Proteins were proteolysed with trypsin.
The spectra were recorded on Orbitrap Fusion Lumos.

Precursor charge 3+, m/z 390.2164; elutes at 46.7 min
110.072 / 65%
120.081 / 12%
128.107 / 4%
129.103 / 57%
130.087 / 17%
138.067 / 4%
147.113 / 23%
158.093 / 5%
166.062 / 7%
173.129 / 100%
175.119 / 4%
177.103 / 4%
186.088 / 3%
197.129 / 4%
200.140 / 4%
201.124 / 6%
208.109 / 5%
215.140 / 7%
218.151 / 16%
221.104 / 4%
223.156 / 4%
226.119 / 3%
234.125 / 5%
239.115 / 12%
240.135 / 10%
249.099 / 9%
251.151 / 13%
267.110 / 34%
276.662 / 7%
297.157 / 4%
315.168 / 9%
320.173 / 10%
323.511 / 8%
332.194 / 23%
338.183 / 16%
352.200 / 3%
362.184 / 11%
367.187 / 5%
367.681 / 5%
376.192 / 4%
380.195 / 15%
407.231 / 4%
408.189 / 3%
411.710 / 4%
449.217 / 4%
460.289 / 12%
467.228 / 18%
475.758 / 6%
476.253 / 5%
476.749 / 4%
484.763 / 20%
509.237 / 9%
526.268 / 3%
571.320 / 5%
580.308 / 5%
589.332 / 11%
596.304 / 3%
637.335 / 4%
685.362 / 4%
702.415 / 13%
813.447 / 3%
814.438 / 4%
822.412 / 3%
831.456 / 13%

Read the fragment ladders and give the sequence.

Converting the precursor at m/z 390.2164 (3+) to neutral mass gives 1167.627 Da.

y ions read from the C-terminal end; the starting point is water plus a proton (19.018):
y1 147.113: +128.095 = K
y2 218.151: +71.038 = A
y3 332.194: +114.043 = N
y4 460.289: +128.095 = K
y5 589.332: +129.043 = E
y6 702.415: +113.083 = L/I
y7 831.456: +129.041 = E
Taking the last y ion from MH+ leaves 337.18 = an unread stretch

Series: b; read from: N-terminus; start: a proton (1.007):
b2 201.124: +200.117 = possibly L/I + S, or T + V (order not shown)
b3 338.183: +137.059 = H
b4 467.228: +129.045 = E
b5 580.308: +113.080 = L/I

Partial sequence: [200.117 Da]HELEKNAK. L is written for L/I.

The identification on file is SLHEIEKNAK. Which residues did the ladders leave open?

The gap of 200.117 is SL, calculated 200.116.
The whole peptide comes to 1167.625 Da, against 1167.627 measured.

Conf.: 99%
Marked peaks:
mz,ion
110.072,imm H
129.103,y1-H2O
130.087,y1-NH3
147.113,y1
158.093,int NA-CO
173.129,a2
186.088,int NA
200.140,y2-H2O
201.124,b2
218.151,y2
223.156,int LH-CO
239.115,int HE-CO
249.099,int HE-H2O
251.151,int LH
267.110,int HE
315.168,y3-NH3
320.173,b3-H2O
323.511,y8^3
332.194,y3
338.183,b3
362.184,int LHE-H2O
380.195,int LHE
407.231,y7-H2O^2
449.217,b4-H2O
460.289,y4
467.228,b4
475.758,y8-H2O^2
476.253,b8^2
484.763,y8^2
509.237,int HEIE
571.320,y5-H2O
580.308,b5
589.332,y5
702.415,y6
813.447,y7-H2O
814.438,y7-NH3
831.456,y7